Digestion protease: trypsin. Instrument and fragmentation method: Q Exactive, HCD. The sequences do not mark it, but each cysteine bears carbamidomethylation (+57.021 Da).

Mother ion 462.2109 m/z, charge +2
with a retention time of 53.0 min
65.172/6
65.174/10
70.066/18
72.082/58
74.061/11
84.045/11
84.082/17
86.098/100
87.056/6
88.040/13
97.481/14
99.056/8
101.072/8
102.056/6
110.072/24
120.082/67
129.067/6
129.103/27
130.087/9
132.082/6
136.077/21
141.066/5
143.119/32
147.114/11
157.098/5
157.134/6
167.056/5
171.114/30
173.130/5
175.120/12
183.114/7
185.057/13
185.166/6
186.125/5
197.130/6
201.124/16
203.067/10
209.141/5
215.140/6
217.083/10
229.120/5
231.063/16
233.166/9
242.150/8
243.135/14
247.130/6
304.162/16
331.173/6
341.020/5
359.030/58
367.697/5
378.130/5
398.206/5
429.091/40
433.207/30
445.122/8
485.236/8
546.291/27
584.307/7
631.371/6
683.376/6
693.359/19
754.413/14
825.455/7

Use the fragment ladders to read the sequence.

Since the precursor at m/z 462.2109 has charge 2+, its neutral mass is 922.407 Da.

y-ion series, C-terminus onward, starting at 19.018 (water plus a proton):
y1 175.120: +156.102 = R
y2 304.162: +129.042 = E
y3 433.207: +129.045 = E
y4 546.291: +113.084 = L/I
y5 693.359: +147.068 = F
Beyond the last y ion, up to the whole peptide (MH+): 230.06 = a gap consistent with D + D

Series: b; read from: N-terminus; start: a proton (1.007):
b2 231.063: +230.056 = a gap consistent with D + D
b3 378.130: +147.067 = F

So far the sequence reads {230.056}FLEER, with masses in place of the unread parts. Read L as L or I.

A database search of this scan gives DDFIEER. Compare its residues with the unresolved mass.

- DD: calculated 230.054, observed 230.056
Calculated mass 922.403 Da; observed 922.407 Da.

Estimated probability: 98%
Annotation:
175.120 → y1
304.162 → y2
433.207 → y3
546.291 → y4
693.359 → y5
231.063 → b2
378.130 → b3
88.040 → a1
203.067 → a2
84.045 → immonium E-H2O
86.098 → immonium L/I
102.056 → immonium E
120.082 → immonium F